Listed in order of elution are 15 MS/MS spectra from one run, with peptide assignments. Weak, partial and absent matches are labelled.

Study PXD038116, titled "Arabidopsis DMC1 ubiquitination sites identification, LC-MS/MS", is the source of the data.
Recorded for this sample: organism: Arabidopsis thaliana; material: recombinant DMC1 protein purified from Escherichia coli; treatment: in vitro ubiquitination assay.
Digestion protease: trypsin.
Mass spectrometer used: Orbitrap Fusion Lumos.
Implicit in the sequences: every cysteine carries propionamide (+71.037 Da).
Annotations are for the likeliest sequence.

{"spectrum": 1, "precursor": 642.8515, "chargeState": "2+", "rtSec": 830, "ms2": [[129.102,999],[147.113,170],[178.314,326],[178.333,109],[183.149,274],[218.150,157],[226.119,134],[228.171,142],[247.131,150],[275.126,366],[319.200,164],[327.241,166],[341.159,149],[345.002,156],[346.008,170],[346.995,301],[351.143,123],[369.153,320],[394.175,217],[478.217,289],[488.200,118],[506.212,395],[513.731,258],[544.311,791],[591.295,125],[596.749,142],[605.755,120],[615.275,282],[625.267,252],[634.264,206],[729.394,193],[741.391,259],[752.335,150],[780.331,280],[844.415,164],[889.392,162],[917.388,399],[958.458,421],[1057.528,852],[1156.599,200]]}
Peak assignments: 147.113: y1 | 218.150: y2 | 319.200: y3 | 544.311: y5 | 729.394: y7 | 844.415: y8 | 958.458: y9 | 1057.528: y10 | 1156.599: y11 | 228.171: b2 | 327.241: b3 | 741.391: b7 | 129.102: y1-H2O
Candidates:
- KVVNDNAPQTAK	firm, 99%
Matched intensity: 44%; Backbone bonds with an ion: 9 of 11; Peptide ends: one end was not made by the enzyme; Residues whose order the peaks leave open: N6-A7, P8-Q9

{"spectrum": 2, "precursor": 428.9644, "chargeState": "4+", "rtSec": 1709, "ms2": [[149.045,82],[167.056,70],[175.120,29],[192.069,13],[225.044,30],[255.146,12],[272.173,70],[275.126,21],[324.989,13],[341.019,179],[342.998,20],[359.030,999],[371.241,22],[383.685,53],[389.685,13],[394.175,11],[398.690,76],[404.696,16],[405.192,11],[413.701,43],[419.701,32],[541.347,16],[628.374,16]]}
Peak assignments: no ion series assigned
Candidates: no peptide assigned

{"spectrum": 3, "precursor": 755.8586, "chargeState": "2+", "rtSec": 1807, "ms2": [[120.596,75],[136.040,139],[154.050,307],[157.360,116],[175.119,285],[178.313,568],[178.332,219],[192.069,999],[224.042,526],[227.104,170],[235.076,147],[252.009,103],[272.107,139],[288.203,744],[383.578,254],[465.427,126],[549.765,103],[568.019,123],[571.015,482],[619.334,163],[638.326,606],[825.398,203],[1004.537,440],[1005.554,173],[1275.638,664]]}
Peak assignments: 175.119: y1 | 619.334: y5 | 1004.537: y9 | 1275.638: y11 | 638.326: y11++ | 235.076: b2
Candidates:
- SM(ox)PCGTQVITTER isolated at M+1	fair, 75%

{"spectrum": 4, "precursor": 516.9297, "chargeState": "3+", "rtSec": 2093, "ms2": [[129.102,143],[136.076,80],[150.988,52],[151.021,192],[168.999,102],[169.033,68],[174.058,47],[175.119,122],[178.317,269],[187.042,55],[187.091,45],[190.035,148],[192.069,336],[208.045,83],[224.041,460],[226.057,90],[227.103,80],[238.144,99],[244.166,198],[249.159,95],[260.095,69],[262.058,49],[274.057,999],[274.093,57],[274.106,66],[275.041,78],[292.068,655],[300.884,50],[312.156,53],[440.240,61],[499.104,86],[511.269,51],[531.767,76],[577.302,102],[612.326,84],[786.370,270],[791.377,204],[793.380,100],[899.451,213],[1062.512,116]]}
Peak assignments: 175.119: y1 | 440.240: y3 | 511.269: y4 | 612.326: y5 | 786.370: y6 | 899.451: y7 | 1062.512: y8 | 531.767: y8++ | 129.102: a2 | 136.076: immonium Y
Candidates:
- VGDTLYLCTAHQR isolated at M+1	firm, 99%
Matched intensity: 20%; Backbone bonds with an ion: 7 of 12; Residues whose order the peaks leave open: V1-L5, H11-Q12

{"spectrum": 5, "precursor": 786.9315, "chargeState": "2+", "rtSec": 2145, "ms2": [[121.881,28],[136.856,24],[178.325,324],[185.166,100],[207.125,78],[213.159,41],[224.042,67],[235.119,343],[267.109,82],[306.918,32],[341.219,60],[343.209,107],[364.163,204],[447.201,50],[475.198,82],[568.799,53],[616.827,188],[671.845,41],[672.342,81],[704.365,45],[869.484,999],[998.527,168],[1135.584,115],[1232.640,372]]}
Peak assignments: 343.209: y3 | 869.484: y9 | 998.527: y10 | 1135.584: y11 | 1232.640: y12 | 616.827: y12++ | 213.159: b2 | 341.219: b3 | 671.845: y13-H2O++ | 672.342: y13-NH3++ | 185.166: a2 | 207.125: internal-PH-CO | 235.119: internal-PH | 267.109: internal-HE | 364.163: internal-PHE
Candidates:
- LVQPHEPGATTVPAR	good, 90%
Matched intensity: 81%; Backbone bonds with an ion: 6 of 14; Peptide ends: one end was not made by the enzyme; Residues whose order the peaks leave open: L1-V2, P7-V12, P13-R15

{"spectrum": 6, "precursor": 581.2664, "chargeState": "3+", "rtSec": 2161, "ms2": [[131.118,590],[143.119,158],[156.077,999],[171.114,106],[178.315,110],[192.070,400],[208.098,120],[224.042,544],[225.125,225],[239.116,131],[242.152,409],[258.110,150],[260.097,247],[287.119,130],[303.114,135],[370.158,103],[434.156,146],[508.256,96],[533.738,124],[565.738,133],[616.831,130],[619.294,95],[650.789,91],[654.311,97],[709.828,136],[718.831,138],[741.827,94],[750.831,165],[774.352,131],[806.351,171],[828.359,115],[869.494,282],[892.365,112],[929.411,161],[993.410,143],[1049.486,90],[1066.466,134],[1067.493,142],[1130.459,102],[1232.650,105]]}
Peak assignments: 156.077: y1 | 303.114: y2 | 434.156: y3 | 892.365: y7 | 993.410: y8 | 1130.459: y9 | 565.738: y9++ | 650.789: y11++ | 750.831: y13++ | 242.152: b2 | 239.116: y2-CH4SO | 370.158: y3-CH4SO | 654.311: y6-CH4SO | 828.359: y7-CH4SO | 929.411: y8-CH4SO | 1066.466: y9-CH4SO | 533.738: y9-CH4SO++ | 718.831: y13-CH4SO++ | 741.827: y13-H2O++ | 806.351: y14-NH3++ | 225.125: b2-NH3 | 258.110: internal-EAG
Candidates:
- LQEAGIHTCNGLMM(ox)H	tentative, 50%
- LQEAGIHTCNGLM(ox)MH	tentative, 50%
Too few site-determining ions to place the modification firmly.

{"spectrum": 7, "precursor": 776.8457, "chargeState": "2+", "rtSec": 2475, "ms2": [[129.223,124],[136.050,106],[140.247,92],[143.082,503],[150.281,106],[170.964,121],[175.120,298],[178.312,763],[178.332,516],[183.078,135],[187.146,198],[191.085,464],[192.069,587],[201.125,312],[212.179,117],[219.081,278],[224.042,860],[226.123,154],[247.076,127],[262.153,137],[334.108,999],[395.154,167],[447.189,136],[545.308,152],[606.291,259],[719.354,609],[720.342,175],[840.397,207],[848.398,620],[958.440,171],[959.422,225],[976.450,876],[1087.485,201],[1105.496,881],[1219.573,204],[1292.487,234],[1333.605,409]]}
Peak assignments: 175.120: y1 | 545.308: y4 | 719.354: y5 | 848.398: y6 | 976.450: y7 | 1105.496: y8 | 1333.605: y10 | 219.081: b2 | 334.108: b3 | 447.189: b4 | 958.440: y7-H2O | 959.422: y7-NH3 | 1087.485: y8-H2O | 191.085: a2 | 247.076: internal-MD
Candidates:
- SMDLEQECEQLR isolated at M+1	firm, 99%
Matched intensity: 51%; Backbone bonds with an ion: 8 of 11; Residues whose order the peaks leave open: S1-M2, E9-L11

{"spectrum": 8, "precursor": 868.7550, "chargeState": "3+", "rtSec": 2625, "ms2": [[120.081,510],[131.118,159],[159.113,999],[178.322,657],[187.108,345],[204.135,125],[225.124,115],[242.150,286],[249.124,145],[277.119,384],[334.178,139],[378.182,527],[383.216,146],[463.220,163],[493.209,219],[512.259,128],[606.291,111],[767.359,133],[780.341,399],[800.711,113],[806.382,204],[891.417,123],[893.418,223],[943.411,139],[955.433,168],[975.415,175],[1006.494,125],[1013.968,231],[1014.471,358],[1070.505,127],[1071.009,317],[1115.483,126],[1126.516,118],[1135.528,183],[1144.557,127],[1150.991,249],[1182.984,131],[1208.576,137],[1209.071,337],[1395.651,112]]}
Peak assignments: 204.135: y2 | 378.182: y3 | 493.209: y4 | 606.291: y5 | 780.341: y6 | 893.418: y7 | 1006.494: y8 | 1395.651: y11 | 1013.968: y16++ | 1070.505: y17++ | 1208.576: y19++ | 187.108: b2 | 334.178: b3 | 463.220: b4 | 1126.516: y18-NH3++ | 159.113: a2 | 249.124: internal-FE-CO | 277.119: internal-FE | 120.081: immonium F | 1014.471: y16++ M+1 | 1071.009: y17++ M+1 | 1209.071: y19++ M+1
Candidates:
- SVFELTQQHHHDHLICLDCGK isolated at M+2	good, 95%
Matched intensity: 65%; Backbone bonds with an ion: 12 of 20; Residues whose order the peaks leave open: S1-V2, T6-H10, H11-H13, G20-K21

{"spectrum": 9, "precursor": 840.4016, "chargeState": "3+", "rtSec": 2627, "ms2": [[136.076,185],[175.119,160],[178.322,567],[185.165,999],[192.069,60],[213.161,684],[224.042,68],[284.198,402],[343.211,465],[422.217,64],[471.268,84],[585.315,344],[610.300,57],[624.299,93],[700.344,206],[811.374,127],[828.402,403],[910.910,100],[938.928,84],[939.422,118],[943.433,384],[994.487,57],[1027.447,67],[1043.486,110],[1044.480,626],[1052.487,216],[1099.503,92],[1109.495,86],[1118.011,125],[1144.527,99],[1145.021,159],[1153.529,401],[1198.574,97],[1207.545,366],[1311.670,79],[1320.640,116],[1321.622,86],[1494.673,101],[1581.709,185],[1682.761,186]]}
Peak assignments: 175.119: y1 | 343.211: y3 | 471.268: y4 | 585.315: y5 | 700.344: y6 | 828.402: y7 | 943.433: y8 | 1044.480: y9 | 1207.545: y10 | 1320.640: y11 | 1494.673: y12 | 1581.709: y13 | 1682.761: y14 | 938.928: y16++ | 1052.487: y19++ | 1118.011: y20++ | 1153.529: y21++ | 213.161: b2 | 284.198: b3 | 1198.574: b12 | 1311.670: b13 | 811.374: y7-NH3 | 1027.447: y9-NH3 | 1043.486: y19-H2O++ | 1109.495: y20-NH3++ | 1144.527: y21-H2O++ | 1145.021: y21-NH3++ | 185.165: a2 | 136.076: immonium Y | 939.422: y16++ M+1
Candidates:
- LVAMGGIGHTSCLYTDQDNQPAR isolated at M+1	firm, 99%
Matched intensity: 86%; Backbone bonds with an ion: 17 of 22; Residues whose order the peaks leave open: L1-V2, G5-I7, G8-H9, P21-A22

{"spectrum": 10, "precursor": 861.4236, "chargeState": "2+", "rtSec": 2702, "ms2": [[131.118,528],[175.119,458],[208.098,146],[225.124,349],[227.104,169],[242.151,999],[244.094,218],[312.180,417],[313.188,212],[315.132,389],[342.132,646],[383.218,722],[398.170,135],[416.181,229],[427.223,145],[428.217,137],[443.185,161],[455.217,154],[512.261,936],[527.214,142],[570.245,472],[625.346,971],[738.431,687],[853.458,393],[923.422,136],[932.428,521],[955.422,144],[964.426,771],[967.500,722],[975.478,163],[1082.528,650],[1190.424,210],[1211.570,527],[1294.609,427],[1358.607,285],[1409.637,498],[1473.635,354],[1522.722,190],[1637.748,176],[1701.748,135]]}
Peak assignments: 975.478: y10
Candidates:
- AEASFQITQGGIADAKD	tentative, 60%

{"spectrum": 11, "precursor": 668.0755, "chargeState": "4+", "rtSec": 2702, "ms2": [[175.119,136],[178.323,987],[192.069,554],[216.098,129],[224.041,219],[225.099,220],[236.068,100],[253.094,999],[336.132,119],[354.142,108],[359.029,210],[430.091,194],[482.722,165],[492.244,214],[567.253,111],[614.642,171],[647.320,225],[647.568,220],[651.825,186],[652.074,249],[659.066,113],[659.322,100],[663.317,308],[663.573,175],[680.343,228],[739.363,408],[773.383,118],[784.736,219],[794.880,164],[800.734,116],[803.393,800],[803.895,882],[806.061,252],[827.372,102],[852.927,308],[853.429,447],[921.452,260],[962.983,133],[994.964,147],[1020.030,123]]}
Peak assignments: 175.119: y1 | 492.244: y4 | 739.363: y12++ | 803.393: y13++ | 852.927: y14++ | 921.452: y15++ | 614.642: y15+++ | 994.964: y16++ | 806.061: y20+++ | 253.094: b2 | 354.142: b3 | 567.253: b5 | 680.343: b6 | 827.372: b7 | 482.722: b8++ | 794.880: y13-NH3++ | 336.132: b3-H2O | 225.099: a2 | 651.825: precursor-CH4SO++++ | 663.317: precursor-H2O++++ | 663.573: precursor-NH3++++ | 216.098: internal-TN | 652.074: precursor-CH4SO++++ M+1 | 803.895: y13++ M+1 | 853.429: y14++ M+1
Candidates:
- DHTNVLM(ox)HVQGYFRPHIDSTER isolated at M+1	good, 90%
Matched intensity: 67%; Backbone bonds with an ion: 10 of 21; Residues whose order the peaks leave open: D1-H2, N4-V5, G11-D18, S19-E21

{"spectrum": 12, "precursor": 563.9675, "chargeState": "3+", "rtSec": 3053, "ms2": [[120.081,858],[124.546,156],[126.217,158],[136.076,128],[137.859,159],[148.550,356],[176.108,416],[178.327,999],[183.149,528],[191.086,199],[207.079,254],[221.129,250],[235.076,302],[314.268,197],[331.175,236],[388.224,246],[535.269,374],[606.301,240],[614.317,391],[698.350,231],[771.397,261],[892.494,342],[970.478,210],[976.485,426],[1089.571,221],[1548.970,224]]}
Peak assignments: 535.269: y4 | 606.301: y5 | 976.485: y8 | 1089.571: y9 | 771.397: y13++ | 221.129: a2 | 120.081: immonium F
Candidates:
- FTTIHIQELACVSR isolated at M+1	good, 90%
Matched intensity: 31%; Backbone bonds with an ion: 5 of 13; Residues whose order the peaks leave open: T2-H5, Q7-L9, C11-R14

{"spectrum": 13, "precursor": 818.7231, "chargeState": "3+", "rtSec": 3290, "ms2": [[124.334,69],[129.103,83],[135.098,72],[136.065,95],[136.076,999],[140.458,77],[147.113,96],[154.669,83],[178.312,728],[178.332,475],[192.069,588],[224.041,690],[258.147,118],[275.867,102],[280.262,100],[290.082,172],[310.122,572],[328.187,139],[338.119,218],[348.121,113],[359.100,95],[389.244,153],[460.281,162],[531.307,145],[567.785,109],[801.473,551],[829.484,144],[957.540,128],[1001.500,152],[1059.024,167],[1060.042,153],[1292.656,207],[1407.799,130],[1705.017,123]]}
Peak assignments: 147.113: y1 | 389.244: y3 | 460.281: y4 | 531.307: y5 | 829.484: y8 | 957.540: y9 | 1292.656: y12 | 1001.500: y18++ | 1059.024: y19++ | 338.119: b2 | 129.103: y1-H2O | 258.147: y2-H2O | 310.122: a2 | 290.082: internal-CD | 136.076: immonium Y
Candidates:
- YCDSVVCHIN(deam)GYQGIQAALEK	good, 85%
Matched intensity: 44%; Backbone bonds with an ion: 9 of 20; Residues whose order the peaks leave open: Y1-C2, S4-I9, N10-Y12, G14-Q16, L19-E20

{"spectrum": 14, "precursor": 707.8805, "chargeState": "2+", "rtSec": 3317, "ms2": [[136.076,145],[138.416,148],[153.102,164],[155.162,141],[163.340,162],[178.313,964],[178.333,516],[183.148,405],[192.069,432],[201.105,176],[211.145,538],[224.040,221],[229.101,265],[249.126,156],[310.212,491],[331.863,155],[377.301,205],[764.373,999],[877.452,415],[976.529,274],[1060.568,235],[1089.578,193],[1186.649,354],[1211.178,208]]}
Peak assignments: 764.373: y7 | 877.452: y8 | 976.529: y9 | 1186.649: y11 | 229.101: b2 | 201.105: a2 | 310.212: internal-PIV | 136.076: immonium Y
Candidates:
- PMPIVIPSYNGAR	good, 85%
Matched intensity: 39%; Backbone bonds with an ion: 4 of 12; Residues whose order the peaks leave open: P1-M2, P3-I4, P7-R13

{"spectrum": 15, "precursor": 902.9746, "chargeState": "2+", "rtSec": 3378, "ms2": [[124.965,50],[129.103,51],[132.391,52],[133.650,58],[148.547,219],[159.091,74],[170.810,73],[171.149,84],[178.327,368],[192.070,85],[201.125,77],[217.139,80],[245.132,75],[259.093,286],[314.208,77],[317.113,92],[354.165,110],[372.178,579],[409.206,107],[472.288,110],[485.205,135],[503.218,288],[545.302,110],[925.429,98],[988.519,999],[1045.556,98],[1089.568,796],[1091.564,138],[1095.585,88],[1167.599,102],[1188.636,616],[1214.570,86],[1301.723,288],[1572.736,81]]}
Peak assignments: 472.288: y4 | 988.519: y9 | 1089.568: y10 | 1188.636: y11 | 1301.723: y12 | 259.093: b2 | 372.178: b3 | 503.218: b4 | 354.165: b3-H2O | 485.205: b4-H2O | 201.125: internal-VT | 217.139: internal-LM-CO | 245.132: internal-LM | 314.208: internal-IVT
Candidates:
- EELMIVTPQGYAPVTR isolated at M+1	good, 90%
Matched intensity: 68%; Backbone bonds with an ion: 7 of 15; Residues whose order the peaks leave open: P8-A12, P13-R16